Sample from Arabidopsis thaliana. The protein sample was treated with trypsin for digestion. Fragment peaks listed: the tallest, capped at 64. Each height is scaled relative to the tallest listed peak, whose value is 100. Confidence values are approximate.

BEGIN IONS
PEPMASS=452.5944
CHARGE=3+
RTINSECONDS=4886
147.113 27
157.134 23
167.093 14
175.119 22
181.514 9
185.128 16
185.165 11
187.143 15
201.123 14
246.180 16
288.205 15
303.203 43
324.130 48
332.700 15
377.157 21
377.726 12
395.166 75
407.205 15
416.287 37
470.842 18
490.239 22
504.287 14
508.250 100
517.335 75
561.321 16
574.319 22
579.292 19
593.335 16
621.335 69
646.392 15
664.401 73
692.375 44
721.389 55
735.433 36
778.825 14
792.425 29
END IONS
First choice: (cam)-EHALLAFTLGVK
How sure: 0.40
Next best: EH(cam)ALLAFTLGVK (0.25); E(cam)HALLAFTLGVK (0.05)
Positional isomers that this scan does not fully resolve.
Measured neutral mass: 1354.761 Da
Assignments for the leading candidate: 147.113: y1, 157.134: internal AL-CO, 185.128: internal AL, 246.180: y2, 303.203: y3, 324.130: b2, 332.700: y6 2+, 377.157: b3-H2O, 395.166: b3, 416.287: y4, 490.239: b4-H2O, 508.250: b4, 517.335: y5, 593.335: a5, 621.335: b5, 646.392: y6-H2O, 664.401: y6, 692.375: b6, 735.433: y7